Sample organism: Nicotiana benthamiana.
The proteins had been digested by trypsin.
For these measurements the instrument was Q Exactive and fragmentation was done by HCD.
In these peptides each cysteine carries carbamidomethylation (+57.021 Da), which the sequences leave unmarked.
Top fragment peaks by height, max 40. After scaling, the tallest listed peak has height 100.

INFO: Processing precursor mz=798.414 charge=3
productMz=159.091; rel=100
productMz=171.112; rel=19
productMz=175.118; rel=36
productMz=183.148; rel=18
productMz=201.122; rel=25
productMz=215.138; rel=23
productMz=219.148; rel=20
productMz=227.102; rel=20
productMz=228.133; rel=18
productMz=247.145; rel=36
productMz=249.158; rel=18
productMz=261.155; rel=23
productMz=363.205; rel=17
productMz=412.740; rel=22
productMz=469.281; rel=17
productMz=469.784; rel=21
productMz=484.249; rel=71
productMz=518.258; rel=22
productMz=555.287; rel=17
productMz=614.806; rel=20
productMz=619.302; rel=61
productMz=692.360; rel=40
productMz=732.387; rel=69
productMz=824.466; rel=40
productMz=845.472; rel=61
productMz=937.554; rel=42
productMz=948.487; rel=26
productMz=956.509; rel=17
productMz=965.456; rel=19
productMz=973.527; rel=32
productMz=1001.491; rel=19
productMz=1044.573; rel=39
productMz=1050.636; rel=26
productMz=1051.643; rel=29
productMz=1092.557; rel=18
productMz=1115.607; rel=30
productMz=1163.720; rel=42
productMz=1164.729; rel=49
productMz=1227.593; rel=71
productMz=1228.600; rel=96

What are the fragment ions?
mz,ion
261.155,y3 +GGK
518.258,y5 +EQ
619.302,y6 +T
732.387,y7 +I
845.472,y8 +L
973.527,y9 +Q
1044.573,y10 +A
1115.607,y11 +A
247.145,b2 +FV
948.487,b9
1092.557,b11 +GS
956.509,y9-NH3
219.148,a2
159.091,immonium W

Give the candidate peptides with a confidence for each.
  FVVQGFGNVGSWAAQLITEQGGK [99%]
Apparently also in the isolation window: RGGLNVGAVLILPEGFELAPPDR/3 at m/z 797.45, with y1 175.118, y4 484.249, y5 555.287, b10 937.554, b11 1050.636, b12 1163.720, y11 1227.593